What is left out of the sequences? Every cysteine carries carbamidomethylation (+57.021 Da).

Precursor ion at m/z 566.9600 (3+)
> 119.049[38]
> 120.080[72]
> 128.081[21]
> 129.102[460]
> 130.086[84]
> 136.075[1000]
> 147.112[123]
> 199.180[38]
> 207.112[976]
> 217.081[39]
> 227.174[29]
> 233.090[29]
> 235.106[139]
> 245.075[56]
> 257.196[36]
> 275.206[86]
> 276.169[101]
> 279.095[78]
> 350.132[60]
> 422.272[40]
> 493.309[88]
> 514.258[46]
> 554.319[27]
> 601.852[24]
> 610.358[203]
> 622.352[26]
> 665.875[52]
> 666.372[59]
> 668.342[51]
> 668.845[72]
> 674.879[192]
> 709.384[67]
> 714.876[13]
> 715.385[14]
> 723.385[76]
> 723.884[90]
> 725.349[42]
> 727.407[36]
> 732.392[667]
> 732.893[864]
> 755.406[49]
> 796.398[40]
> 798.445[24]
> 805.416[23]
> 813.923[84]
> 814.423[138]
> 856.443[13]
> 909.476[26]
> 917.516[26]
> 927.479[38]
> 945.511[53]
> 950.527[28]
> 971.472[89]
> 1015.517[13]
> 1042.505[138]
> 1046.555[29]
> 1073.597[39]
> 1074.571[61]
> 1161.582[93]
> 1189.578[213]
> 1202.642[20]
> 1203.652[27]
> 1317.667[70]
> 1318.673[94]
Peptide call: AYDELRLQSEAFKK isolated at M+1 (confidence 0.90)
PTMs: none
Calculated mass: 1696.8784 Da
Explained intensity: 79%
Backbone bonds with an ion: 11 of 13
Source protein: Coiled-coil domain-containing protein 89 (CCDC89, Q8N998)
Species: Homo sapiens
Observed mass: 1697.858 Da (M+1 peak)
Assignments: 120.08 -> imm. F, 129.10 -> y1-18, 130.09 -> y1-17, 136.08 -> imm. Y, 147.11 -> y1, 207.11 -> a2, 217.08 -> int(SE), 235.11 -> b2, 245.08 -> int(DE), 257.20 -> y2-18, 275.21 -> y2, 276.17 -> int(FK), 279.10 -> int(YD), 350.13 -> b3, 422.27 -> y3, 493.31 -> y4, 514.26 -> int(DELR), 610.36 -> y10^2, 622.35 -> y5, 665.88 -> y11-18^2, 666.37 -> y11-17^2, 674.88 -> y11^2, 709.38 -> y6, 723.39 -> y12-18^2, 723.88 -> y12-17^2, 732.39 -> y12^2, 732.89 -> y12^2+i, 805.42 -> y13-17^2, 813.92 -> y13^2, 814.42 -> y13^2+i, 950.53 -> y8

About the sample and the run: Taxonomy: Homo sapiens. Peptides were generated by digestion with trypsin. Tandem mass spectra were obtained by HCD.